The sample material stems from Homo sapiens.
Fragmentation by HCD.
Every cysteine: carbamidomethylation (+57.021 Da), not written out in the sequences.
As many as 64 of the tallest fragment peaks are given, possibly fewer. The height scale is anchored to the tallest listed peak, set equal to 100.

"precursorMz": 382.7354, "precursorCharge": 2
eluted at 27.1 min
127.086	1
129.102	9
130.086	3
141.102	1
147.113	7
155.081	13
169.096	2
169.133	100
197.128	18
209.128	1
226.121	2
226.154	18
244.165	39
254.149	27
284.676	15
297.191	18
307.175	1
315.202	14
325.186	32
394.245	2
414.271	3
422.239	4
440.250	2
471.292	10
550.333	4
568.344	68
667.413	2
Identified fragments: 147.113 = y1+, 244.165 = y2+, 315.202 = y3+, 414.271 = y4+, 471.292 = y5+, 568.344 = y6+, 284.676 = y6++, 667.413 = y7+, 197.128 = b2+, 129.102 = y1-H2O+, 130.086 = y1-NH3+, 226.154 = y2-H2O+, 297.191 = y3-H2O+, 169.133 = a2+, 127.086 = internal PG-CO, 141.102 = internal AP-CO, 155.081 = internal PG, 169.096 = internal AP, 254.149 = internal VPG, 325.186 = internal PGVA, 422.239 = internal PGVAP
Suggested sequence: PVPGVAPK 99%
Formula: C36H61N9O9
Calculated mass: 763.4592 Da
Mass error: -3.9 ppm
Explained intensity: 97%
Bond coverage: 7 of 7
Taxon: Homo sapiens
Observed mass: 763.456 Da
Stretches of unproven order: none